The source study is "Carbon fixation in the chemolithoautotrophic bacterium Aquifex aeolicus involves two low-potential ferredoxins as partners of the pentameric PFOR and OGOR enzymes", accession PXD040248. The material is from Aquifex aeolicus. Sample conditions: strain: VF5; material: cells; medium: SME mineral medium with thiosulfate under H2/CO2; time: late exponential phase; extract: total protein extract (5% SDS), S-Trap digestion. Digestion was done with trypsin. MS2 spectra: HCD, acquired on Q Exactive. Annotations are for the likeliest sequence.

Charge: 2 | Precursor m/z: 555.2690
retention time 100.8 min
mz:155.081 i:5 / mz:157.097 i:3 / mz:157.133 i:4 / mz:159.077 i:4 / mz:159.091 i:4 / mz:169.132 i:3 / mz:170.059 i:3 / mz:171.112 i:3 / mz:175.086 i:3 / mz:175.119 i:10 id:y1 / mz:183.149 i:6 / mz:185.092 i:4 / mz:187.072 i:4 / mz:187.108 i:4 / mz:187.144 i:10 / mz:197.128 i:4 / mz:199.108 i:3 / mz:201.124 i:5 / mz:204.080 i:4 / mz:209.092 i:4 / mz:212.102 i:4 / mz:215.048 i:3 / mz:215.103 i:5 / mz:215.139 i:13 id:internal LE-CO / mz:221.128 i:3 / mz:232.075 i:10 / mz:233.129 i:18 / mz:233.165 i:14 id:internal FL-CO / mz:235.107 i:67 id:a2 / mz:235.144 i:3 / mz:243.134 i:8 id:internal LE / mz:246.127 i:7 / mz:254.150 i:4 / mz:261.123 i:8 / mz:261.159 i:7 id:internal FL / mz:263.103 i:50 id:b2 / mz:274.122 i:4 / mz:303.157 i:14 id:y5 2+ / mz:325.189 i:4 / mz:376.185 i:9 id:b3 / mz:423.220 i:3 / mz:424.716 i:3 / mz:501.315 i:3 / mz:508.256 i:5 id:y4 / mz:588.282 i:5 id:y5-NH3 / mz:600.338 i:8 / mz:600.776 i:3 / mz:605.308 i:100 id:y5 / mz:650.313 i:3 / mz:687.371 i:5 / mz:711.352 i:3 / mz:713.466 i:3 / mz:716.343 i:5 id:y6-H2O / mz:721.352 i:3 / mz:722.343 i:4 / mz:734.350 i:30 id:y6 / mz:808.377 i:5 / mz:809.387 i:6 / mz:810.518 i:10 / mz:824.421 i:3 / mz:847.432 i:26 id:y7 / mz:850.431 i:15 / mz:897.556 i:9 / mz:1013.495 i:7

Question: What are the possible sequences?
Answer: {"DFLEPMTTR": "confident, 99%"}